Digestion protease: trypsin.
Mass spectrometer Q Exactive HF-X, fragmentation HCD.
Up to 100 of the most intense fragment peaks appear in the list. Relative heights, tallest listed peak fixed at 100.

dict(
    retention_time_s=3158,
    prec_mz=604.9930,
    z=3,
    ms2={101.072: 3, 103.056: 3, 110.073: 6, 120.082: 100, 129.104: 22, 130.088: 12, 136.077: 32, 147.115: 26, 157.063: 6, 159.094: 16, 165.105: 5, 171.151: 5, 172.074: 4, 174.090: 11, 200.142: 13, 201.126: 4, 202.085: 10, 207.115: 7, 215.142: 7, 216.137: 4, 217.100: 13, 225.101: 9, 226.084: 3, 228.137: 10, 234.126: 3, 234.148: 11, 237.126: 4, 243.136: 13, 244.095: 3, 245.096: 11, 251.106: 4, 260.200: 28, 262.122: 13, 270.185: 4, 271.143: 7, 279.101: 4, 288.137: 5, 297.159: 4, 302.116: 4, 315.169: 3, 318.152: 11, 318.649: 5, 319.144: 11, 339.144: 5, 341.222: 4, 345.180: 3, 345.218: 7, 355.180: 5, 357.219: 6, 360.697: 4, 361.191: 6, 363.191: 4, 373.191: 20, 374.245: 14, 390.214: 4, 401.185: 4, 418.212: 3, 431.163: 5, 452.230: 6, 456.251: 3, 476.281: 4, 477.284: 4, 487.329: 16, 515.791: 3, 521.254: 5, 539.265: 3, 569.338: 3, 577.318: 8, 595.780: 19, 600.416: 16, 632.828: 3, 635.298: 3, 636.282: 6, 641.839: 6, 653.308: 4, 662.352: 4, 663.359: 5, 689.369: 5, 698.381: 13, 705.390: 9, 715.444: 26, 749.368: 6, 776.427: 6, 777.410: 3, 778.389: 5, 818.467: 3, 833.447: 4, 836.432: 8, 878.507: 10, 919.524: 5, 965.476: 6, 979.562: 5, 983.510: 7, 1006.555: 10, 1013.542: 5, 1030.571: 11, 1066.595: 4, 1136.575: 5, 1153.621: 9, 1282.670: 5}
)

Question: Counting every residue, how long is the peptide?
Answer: 16 residues in total.

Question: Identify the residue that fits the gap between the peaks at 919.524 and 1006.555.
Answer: With a residue mass of 87.032, serine (S) matches the gap of 87.031.

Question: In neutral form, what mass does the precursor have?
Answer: Evaluating 3 × (m/z − 1.00728) gives 1811.957 Da.

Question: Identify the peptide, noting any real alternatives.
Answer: {"FNGVIEFSTLSKDDLK": "99%"}

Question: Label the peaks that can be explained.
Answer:
ion	m/z
y1	147.115
y2	260.200
y6	705.390
y7	818.467
y8	919.524
y9	1006.555
y10	1153.621
y10++	577.318
y11	1282.670
y11++	641.839
y12++	698.381
y14++	776.427
y15++	833.447
b2	262.122
b3	319.144
b4	418.212
b12++	662.352
y1-H2O	129.104
y1-NH3	130.088
y3-H2O	357.219
y11-H2O++	632.828
y12-H2O++	689.369
b2-NH3	245.096
b3-NH3	302.116
b4-NH3	401.185
a2	234.126
int(GVI)	270.185
int(NGV)	271.143
imm F	120.082

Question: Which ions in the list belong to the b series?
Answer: b2, b3, b4 and b12.